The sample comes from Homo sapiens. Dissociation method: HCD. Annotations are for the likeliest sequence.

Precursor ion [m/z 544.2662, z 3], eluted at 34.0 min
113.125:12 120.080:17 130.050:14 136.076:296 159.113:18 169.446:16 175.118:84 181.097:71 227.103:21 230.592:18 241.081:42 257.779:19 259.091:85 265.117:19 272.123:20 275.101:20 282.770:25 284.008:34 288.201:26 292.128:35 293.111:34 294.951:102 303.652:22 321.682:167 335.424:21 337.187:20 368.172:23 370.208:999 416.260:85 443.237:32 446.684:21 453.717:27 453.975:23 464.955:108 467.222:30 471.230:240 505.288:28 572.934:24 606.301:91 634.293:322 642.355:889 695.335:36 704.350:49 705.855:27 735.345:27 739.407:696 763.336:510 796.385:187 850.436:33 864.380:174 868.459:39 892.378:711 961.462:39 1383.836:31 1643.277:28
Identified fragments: y1+ at 175.118; y2+ at 288.201; y3+ at 416.260; y5+ at 642.355; y5++ at 321.682; y6+ at 739.407; y6++ at 370.208; b4+ at 471.230; b5+ at 634.293; b6+ at 763.336; b7+ at 892.378; y7-H2O+ at 850.436; a4+ at 443.237; a5+ at 606.301; a6+ at 735.345; a7+ at 864.380; internal EP at 227.103; internal EE-H2O at 241.081; internal EE at 259.091; internal YE-CO at 265.117; internal YE-H2O at 275.101; internal YE at 293.111; imm Y at 136.076
Candidate: NREAYEEPPEQLR
How sure: confident
Chemical formula: C69H107N21O25 | Error: +1.3 ppm | Explained intensity: 83% | Backbone bonds with an ion: 8 of 12 | From protein: Cell surface A33 antigen (GPA33, Q99795) | Position in protein: 277-289 | Precursor neutral mass: 1629.777 Da